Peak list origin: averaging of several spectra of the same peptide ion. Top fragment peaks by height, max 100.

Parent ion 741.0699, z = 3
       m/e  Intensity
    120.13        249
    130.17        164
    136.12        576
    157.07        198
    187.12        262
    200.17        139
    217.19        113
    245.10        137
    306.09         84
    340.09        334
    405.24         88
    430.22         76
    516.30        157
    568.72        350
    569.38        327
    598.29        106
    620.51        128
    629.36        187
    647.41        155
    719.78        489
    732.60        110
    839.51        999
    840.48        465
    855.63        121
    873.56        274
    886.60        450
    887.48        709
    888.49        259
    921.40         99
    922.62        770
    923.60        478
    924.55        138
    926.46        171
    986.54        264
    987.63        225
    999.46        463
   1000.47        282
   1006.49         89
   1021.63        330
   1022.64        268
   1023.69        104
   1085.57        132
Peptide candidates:
- IAGAHFFSPAHVM[+15.9949]PLLEIVR: 0.90
Theoretical neutral mass: 2220.1878 Da; Bond coverage: 8 of 19; Order not shown by the fragments: I1-H5, F6-P9, P14-L15, E17-R20
Peak identities: 839.51 = y7, 840.48 = y7 M+1, 999.46 = b10, 886.60 = y15^2, 568.72 = b11^2, 1000.47 = b10 M+1, 986.54 = y8, 120.13 = immonium F, 629.36 = y5, 516.30 = y4, 647.41 = y11^2, 1085.57 = y9

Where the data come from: Derived from Zea mays. Fragmentation = HCD. Low-resolution MS/MS; allow 0.5 m/z on fragment masses.